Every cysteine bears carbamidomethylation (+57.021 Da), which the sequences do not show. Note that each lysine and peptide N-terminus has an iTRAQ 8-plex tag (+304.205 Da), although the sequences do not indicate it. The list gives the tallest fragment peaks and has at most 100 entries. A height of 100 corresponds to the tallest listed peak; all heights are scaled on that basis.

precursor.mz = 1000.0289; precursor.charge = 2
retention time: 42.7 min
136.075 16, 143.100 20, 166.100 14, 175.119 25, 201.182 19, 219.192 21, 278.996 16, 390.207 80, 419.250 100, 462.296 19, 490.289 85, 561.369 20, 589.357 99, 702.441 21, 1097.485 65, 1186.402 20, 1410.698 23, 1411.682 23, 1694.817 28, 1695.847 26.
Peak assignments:
y1 +R 175.119
y3 +SQ 390.207
y9 1097.485
y12 +ITV 1410.698
b1 +N 419.250
b2 +A 490.289
b3 +V 589.357
b4 +I 702.441
a2 462.296
a3 561.369
Y immonium 136.075
Best candidate: NAVITVPAYFNDSQR
Confidence: 99%
Chemical formula: C82[13C]7H139N24[15N]O27 | Theoretical neutral mass: 1998.0477 Da | Bond coverage: 7 of 14 | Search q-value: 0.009 | Cleavage: one end was not made by the enzyme | Stretches of unproven order: T5-V6, P7-D12, S13-Q14

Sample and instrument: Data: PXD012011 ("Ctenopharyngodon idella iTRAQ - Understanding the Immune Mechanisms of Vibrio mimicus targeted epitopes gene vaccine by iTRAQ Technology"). organism=Ctenopharyngodon idella. Protein extraction, trypsin digestion, iTRAQ 8-plex labelling (119, 121), strong cation exchange fractionation into 12 fractions, C18 desalting, nano-LC-MS/MS. The enzyme used for digestion was trypsin. Instrument used: Q Exactive.